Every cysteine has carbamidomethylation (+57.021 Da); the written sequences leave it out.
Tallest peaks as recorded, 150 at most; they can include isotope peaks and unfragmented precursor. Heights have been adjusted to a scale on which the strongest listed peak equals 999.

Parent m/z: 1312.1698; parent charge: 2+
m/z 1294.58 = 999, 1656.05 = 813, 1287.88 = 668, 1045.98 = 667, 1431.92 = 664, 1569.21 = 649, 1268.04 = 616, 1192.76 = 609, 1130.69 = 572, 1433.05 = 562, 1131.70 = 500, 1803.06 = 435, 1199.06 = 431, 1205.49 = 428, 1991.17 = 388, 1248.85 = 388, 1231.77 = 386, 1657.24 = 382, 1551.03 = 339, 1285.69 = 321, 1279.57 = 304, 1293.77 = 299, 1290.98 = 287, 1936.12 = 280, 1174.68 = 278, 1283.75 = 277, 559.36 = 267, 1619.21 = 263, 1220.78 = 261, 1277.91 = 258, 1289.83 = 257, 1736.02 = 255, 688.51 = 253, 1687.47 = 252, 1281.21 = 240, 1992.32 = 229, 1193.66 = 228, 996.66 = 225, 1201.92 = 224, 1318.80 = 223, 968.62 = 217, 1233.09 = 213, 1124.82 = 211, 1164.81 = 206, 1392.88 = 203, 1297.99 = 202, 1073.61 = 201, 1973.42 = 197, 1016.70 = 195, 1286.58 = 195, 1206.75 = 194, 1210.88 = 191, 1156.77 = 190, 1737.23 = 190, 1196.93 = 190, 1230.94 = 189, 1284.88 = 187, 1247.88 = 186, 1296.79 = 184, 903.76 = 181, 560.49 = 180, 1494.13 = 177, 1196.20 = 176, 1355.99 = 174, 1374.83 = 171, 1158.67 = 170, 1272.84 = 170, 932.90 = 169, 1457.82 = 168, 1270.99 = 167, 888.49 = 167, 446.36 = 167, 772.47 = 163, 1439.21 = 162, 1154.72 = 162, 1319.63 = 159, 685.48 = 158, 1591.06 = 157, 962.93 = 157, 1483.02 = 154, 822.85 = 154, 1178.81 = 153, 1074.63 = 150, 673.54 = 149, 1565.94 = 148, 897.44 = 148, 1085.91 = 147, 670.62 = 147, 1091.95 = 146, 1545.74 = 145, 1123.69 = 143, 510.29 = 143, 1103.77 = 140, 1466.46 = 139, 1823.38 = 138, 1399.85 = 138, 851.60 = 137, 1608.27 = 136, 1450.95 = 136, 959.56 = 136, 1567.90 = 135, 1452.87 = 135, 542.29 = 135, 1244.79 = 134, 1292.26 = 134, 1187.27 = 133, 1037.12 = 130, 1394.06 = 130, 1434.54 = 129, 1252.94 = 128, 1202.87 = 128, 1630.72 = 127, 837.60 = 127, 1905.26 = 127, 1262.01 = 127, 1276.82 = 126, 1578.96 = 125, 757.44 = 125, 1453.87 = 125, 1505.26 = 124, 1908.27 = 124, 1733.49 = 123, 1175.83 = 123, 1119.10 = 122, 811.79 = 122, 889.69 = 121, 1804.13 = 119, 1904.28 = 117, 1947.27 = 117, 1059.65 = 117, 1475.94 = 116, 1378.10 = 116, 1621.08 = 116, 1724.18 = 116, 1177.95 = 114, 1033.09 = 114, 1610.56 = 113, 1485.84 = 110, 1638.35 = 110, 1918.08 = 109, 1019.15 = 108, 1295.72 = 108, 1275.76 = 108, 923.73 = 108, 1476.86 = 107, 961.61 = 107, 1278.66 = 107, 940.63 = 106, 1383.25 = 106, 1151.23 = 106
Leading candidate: TLGFDVSTFSHISTGGGASLELLEGK (99%)
Mods: none | Formula: C116H183N29O40 | Calculated monoisotopic mass: 2622.3177 Da | Precursor mass error: +2.8 ppm | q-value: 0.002 | Observed mass: 2622.325 Da | Stretches of unproven order: T1-L2, G3-D5, S7-T8, S10-H11, G17-A18, S19-L20, L23-K26
Ion assignments:
446.36 → y4
559.36 → y5 +L
688.51 → y6 +E
1016.70 → y10
1073.61 → y11 +G
1130.69 → y12 +G
1231.77 → y13 +T
1318.80 → y14 +S
1431.92 → y15 +I
1656.05 → y17 +SH
1803.06 → y18 +F
1991.17 → y20 +ST
1045.98 → y21(2+) +V
1205.49 → y24(2+) +GFD
968.62 → b9
1192.76 → b11 +SH
1392.88 → b13 +IS
1551.03 → b15 +TG
1736.02 → b18 +GGA
1936.12 → b20 +SL
1174.68 → b11-18
1287.88 → b12-18
1374.83 → b13-18
1918.08 → b20-18
940.63 → a9
1074.63 → y11+i
1131.70 → y12+i
1175.83 → b11-18+i
1193.66 → b11+i
1319.63 → y14+i
1394.06 → b13+i
1433.05 → y15+i
1657.24 → y17+i
1804.13 → y18+i
1992.32 → y20+i

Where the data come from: Sample conditions: organism: Homo sapiens; material: ancient dental calculus; protein fraction: insoluble (GuHCl). Digested with trypsin. Low-resolution MS/MS; allow 0.5 m/z on fragment masses.